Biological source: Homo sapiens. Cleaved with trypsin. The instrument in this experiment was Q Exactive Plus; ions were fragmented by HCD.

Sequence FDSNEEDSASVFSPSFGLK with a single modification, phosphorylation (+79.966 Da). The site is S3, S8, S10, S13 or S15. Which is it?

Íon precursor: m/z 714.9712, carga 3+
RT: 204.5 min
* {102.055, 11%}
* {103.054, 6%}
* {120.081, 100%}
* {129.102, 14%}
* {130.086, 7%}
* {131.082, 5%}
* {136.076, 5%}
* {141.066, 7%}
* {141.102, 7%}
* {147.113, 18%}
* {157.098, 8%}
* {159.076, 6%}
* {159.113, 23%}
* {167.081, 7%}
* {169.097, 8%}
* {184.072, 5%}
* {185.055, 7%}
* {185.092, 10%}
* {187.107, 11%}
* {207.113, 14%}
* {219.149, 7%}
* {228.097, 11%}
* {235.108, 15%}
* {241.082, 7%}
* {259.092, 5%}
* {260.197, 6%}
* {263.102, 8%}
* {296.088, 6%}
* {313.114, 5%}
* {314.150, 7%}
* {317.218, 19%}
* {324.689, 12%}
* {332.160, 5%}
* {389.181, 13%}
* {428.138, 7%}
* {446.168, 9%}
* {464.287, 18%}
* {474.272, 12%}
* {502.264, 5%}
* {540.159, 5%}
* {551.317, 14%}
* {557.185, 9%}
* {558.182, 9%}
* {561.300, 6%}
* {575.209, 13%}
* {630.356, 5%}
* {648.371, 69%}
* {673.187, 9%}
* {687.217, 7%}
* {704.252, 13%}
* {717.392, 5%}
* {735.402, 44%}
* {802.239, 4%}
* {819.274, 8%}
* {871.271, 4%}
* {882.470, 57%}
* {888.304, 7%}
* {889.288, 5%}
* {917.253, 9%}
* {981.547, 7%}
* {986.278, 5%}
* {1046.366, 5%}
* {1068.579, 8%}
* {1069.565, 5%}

The site is S3, that is, FDS(+79.97)NEEDSASVFSPSFGLK. Ion(s) b5 at 673.187 and b7 at 917.253: match for S3, no match for S8. S3 accounts for b5 at 673.187, b7 at 917.253 and y10 at 1068.579, which S10 cannot do. Checked against y7 at 735.402, y8 at 882.470 and b7 at 917.253: S3 fits, no fit for S13.

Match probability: 99%
Peak identities: Imm-E 102.055, Imm-F 120.081, y1-H2O 129.102, y1-NH3 130.086, int(SA-CO) 131.082, int(SA-H2O) 141.066, y1 147.113, int(SP-CO) 157.098, int(SA) 159.076, y3++ 159.113, int(SP-H2O) 167.081, int(SV-H2O) 169.097, int(SP) 185.092, int(SV) 187.107, a2 235.108, int(EE-H2O) 241.082, int(EE) 259.092, y2 260.197, b2 263.102, int(FSP-H2O) 314.150, y3 317.218, y6++ 324.689, int(FSP) 332.160, int(PSFG) 389.181, b4-H3PO4 446.168, y4 464.287, int(PSFGL) 502.264, y5 551.317, y11-H2O++ 561.300, b5-H3PO4 575.209, y6-H2O 630.356, y6 648.371, b5 673.187, b6-H3PO4 704.252, y7-H2O 717.392, y7 735.402, b7-H3PO4 819.274, y8 882.470, b7 917.253, y9 981.547, b8-H2O 986.278, y10 1068.579